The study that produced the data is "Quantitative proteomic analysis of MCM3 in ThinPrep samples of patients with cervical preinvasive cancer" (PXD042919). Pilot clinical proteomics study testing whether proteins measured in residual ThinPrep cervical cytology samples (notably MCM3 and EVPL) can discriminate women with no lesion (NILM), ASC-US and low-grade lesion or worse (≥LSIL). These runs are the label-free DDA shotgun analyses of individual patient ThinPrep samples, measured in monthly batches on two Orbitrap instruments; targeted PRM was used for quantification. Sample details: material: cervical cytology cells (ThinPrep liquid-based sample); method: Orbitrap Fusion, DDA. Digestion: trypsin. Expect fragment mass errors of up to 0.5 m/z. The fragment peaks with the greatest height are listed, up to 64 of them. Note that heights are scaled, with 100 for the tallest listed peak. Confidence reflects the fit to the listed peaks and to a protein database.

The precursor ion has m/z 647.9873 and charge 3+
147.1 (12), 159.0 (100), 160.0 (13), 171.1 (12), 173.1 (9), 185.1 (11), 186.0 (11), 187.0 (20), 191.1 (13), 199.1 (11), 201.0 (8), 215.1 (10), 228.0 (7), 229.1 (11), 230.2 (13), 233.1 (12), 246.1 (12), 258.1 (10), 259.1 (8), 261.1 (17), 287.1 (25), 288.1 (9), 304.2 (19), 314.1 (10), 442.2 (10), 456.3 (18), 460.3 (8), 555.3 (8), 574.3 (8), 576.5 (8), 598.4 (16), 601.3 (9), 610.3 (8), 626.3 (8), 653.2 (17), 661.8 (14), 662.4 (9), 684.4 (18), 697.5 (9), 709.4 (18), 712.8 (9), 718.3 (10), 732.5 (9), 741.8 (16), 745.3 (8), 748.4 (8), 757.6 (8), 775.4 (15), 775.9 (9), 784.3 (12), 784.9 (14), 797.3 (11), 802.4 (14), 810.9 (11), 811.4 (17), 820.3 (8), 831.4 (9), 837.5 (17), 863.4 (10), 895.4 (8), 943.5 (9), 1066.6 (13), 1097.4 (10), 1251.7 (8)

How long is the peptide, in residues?
Length: 19 residues.

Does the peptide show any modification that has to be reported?
Modifications to report: none.

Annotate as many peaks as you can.
304.2 [y2]; 943.5 [y18^2+]; 186.0 [b2]; 456.3 [b4]; 610.3 [b6]; 709.4 [b7]; 837.5 [b8]; 1066.6 [b10]; 1251.7 [b12]; 626.3 [b12^2+]; 661.8 [b13^2+]; 784.3 [b16^2+]; 820.3 [b17^2+]; 802.4 [y8-17]; 775.4 [b16-18^2+]; 159.0 [imm W]

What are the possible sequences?
1) GQNRPGVQTQGQATGSAWV: 99%

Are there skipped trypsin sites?
No missed cleavages.